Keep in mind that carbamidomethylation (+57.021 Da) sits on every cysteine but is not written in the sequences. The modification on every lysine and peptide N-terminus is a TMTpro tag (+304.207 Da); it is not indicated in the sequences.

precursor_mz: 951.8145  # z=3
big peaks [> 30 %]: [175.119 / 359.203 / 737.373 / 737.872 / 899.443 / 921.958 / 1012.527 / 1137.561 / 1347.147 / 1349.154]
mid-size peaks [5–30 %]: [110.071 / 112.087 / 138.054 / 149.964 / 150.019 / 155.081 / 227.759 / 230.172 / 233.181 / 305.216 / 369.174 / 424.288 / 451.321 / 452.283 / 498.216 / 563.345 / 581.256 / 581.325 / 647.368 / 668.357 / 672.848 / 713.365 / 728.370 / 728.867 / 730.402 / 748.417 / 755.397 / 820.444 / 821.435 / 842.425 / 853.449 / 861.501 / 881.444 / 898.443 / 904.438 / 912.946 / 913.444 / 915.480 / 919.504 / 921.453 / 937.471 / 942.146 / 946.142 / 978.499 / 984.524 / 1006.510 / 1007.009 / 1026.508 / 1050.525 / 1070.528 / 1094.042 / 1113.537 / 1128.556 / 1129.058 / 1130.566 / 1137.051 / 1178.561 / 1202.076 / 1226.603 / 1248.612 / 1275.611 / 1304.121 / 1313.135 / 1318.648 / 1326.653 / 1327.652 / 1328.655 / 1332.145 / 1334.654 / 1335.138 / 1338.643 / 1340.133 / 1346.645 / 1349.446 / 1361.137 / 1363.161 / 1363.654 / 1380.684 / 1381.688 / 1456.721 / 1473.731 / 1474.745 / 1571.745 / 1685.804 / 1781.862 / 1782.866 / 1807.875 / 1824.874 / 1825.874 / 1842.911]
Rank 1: FESSSGLPGVDETLSQGQSQRPSR 99%
Formula: C113[13C]7H194N34[15N]2O44 | Intensity explained: 53% | Source protein: Tyrosine-protein phosphatase non-receptor type 13 (PTPN13, Q12923) | Location: 440-463
Peak annotations: 112.09: R-NH3 immonium, 155.08: internal PG, 175.12: y1, 305.22: tag ion, 359.20: y3, 369.17: internal PGVD, 424.29: a1, 452.28: b1, 498.22: internal PGVDE, 581.33: b2, 668.36: b3, 672.85: y12^2, 713.37: y6-NH3, 728.37: y13-H2O^2, 728.87: y13-NH3^2, 737.37: y13^2, 737.87: y13^2 isotope, 842.43: b5, 898.44: y8-NH3, 899.44: b6, 912.95: y17-NH3^2, 913.44: y17-NH3^2 isotope, 915.48: y8, 921.45: y17^2, 921.96: y17^2 isotope, 946.14: prec-NH3^3, 1006.51: y19^2, 1007.01: y19^2 isotope, 1012.53: b7, 1026.51: y9-NH3, 1113.54: y10-NH3, 1130.57: y10, 1137.05: y22^2, 1380.68: b11, 1381.69: b11 isotope, 1456.72: y13-NH3, 1473.73: y13, 1474.75: y13 isotope, 1571.75: y14-NH3, 1824.87: y17-NH3, 1825.87: y17-NH3 isotope

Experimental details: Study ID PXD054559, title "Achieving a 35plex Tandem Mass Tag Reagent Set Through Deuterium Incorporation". Organism: Homo sapiens. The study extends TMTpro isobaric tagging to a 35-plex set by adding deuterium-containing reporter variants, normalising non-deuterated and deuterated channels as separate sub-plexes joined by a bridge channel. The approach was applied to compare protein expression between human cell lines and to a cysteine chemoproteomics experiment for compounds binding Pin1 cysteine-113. Sample details: material: cells. Protease used: trypsin. Fragmentation method: HCD.